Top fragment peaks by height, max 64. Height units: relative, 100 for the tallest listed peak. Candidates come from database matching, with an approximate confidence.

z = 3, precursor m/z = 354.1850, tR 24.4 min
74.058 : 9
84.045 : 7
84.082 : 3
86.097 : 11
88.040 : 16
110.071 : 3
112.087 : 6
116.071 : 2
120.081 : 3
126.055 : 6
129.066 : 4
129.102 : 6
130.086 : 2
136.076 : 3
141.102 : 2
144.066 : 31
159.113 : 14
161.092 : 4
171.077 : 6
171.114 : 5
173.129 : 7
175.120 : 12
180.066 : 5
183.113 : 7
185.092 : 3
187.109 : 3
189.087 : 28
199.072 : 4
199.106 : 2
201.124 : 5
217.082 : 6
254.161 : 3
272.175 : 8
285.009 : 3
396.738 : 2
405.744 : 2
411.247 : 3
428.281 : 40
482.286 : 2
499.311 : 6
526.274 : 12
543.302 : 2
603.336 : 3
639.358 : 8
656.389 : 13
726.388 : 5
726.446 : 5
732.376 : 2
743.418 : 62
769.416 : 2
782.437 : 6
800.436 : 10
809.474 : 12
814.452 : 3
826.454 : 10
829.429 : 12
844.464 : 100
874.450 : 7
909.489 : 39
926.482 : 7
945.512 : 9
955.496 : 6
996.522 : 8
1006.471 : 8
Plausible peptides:
#1 DTTSLDRPR: 99%
Mods: none; Precursor mass error: +2.2 ppm; Intensity explained: 58%; Cleavages seen: 8 of 8; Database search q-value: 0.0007; From protein: RCC1 domain-containing protein 1 (RCCD1, A6NED2); Position in protein: 336-344; Protein's organism: Homo sapiens; Measured neutral mass: 1059.533 Da; Order taken from the database: none
Peaks accounted for:
86.097	imm(L/I)
88.040	a1
112.087	imm(R-NH3)
173.129	int(SL-CO)
175.120	y1
183.113	int(SL-H2O)
189.087	a2
199.072	b2-H2O
201.124	int(SL)
217.082	b2
254.161	y2-H2O
272.175	y2
411.247	y3-NH3
428.281	y3
526.274	y4-NH3
543.302	y4
639.358	y5-NH3
656.389	y5
726.388	y6-NH3
743.418	y6
826.454	y7-H2O
844.464	y7
945.512	y8

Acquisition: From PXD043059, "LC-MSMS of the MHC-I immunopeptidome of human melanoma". This sample is of Homo sapiens origin. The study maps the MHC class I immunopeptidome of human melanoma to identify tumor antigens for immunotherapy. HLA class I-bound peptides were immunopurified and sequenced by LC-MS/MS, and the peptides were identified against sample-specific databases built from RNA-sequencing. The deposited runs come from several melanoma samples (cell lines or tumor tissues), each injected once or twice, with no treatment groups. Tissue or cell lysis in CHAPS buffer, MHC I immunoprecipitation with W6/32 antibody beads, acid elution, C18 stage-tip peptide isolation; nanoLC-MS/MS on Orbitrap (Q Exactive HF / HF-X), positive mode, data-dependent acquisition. Experimental condition: extract: MHC class I immunoprecipitated peptides. Protease: none.